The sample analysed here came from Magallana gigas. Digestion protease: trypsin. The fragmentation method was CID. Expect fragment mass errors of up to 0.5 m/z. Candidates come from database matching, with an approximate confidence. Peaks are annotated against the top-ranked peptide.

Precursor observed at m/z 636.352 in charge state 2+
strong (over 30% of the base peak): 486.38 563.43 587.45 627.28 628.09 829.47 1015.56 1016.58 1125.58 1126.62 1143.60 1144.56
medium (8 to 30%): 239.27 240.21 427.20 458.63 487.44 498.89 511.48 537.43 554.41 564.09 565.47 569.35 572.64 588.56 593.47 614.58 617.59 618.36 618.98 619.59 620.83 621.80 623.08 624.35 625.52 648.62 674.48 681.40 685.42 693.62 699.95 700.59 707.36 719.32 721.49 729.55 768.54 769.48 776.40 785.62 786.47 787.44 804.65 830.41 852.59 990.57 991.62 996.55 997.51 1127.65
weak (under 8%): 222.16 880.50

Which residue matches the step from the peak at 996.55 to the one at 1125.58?
The residue matching the gap of 129.03 is glutamate (E), residue mass 129.04.

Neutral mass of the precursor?
With 1.00728 as the proton mass, (m/z − 1.00728) × 2 = 1270.689 Da.

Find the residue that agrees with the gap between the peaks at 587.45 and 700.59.
The peaks are 113.14 apart, matching leucine or isoleucine (L/I) with residue mass 113.08.

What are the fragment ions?
486.38 [y4+]; 587.45 [y5+]; 700.59 [y6+]; 829.47 [y7+]; 1015.56 [y8+]; 1143.60 [y9+]; 685.42 [b5+]; 786.47 [b6+]; 996.55 [b8+]; 1125.58 [b9+]; 569.35 [y5-H2O+]; 239.27 [b2-H2O+]; 240.21 [b2-NH3+]; 554.41 [b4-H2O+]; 768.54 [b6-H2O+]; 563.43 [b9++ or y9-H2O++]; 627.28 [precursor-H2O++]; 487.44 [y4+ M+1]; 588.56 [y5+ M+1]; 787.44 [b6+ M+1]; 830.41 [y7+ M+1]; 1016.58 [y8+ M+1]; 1144.56 [y9+ M+1]

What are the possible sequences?
KQWELTPLEK
Match confidence: 0.99
Other candidates: none found